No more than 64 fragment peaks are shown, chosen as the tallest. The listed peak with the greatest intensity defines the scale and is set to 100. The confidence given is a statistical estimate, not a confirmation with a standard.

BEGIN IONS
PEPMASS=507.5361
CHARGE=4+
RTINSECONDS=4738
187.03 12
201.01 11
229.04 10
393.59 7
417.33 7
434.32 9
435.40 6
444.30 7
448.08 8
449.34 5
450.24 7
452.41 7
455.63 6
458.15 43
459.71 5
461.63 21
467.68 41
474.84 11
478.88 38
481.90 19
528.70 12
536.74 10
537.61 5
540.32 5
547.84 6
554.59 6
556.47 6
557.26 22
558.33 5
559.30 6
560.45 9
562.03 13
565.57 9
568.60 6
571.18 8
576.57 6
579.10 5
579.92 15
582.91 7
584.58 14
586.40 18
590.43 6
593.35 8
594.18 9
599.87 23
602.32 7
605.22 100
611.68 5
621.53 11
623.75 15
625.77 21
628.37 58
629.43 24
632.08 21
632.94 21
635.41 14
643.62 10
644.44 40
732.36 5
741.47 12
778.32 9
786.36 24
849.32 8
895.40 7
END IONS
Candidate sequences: {"DVYRLMHENKIAGRIVL": "99%"}
PTMs: none
Molecular formula: C90H151N27O24S
Cleavages seen: 10 of 16
Protein: Alcohol dehydrogenase (adh1, P00332)
Residues: 330-346
Neutral mass: 2026.115 Da
Residues whose order the peaks leave open: D1-V2, Y3-M6, E8-N9, G13-R14
Peak annotations: 187.03 -> a2; 458.15 -> b7^2+; 467.68 -> b11^3+; 540.32 -> y5-NH3; 557.26 -> y5; 558.33 -> y5 iso1; 562.03 -> b14^3+; 579.92 -> b9^2+; 599.87 -> b15^3+; 605.22 -> y15^3+; 625.77 -> y11^2+; 628.37 -> y6; 629.43 -> y6 iso1; 632.94 -> b16^3+; 741.47 -> y7; 778.32 -> b6

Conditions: The sample analysed here came from Schizosaccharomyces pombe OY26. Sample details: strain: oy26; material: whole cell lysate; extract: in-gel digest with AspN. Digested with Asp-N. The fragmentation method was CID, and the measurements were made on LTQ Orbitrap Elite. Fragment masses are of low resolution, good to about 0.5 m/z.